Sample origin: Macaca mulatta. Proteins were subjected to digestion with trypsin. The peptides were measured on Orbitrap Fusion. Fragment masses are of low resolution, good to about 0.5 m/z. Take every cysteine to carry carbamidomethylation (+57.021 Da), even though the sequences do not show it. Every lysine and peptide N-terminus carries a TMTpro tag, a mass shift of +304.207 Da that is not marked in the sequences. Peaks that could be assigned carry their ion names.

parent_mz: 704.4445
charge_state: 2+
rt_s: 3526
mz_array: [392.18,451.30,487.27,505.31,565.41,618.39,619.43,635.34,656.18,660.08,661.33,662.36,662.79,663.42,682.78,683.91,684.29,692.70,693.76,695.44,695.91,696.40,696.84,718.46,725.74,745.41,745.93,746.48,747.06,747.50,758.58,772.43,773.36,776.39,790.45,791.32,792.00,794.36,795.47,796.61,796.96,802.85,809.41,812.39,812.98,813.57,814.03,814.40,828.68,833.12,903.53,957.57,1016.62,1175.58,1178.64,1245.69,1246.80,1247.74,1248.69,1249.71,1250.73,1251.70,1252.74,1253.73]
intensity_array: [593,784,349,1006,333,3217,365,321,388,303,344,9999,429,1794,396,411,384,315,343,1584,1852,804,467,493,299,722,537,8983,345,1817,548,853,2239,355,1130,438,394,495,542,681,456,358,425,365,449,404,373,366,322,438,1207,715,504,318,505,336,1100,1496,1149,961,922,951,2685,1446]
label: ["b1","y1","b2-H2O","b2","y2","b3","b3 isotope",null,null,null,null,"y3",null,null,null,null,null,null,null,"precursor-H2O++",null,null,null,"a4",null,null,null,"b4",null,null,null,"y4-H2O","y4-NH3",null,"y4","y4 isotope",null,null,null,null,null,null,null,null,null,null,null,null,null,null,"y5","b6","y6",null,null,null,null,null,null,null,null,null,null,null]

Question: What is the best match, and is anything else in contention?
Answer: SLLQPNK - confident, 99%

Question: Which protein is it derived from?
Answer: MACPF domain-containing protein (EGK_00816, G7MH96), residues 62 to 68; number of other genes with the same peptide: 1.

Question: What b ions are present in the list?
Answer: b1, b2, b3, b4 and b6.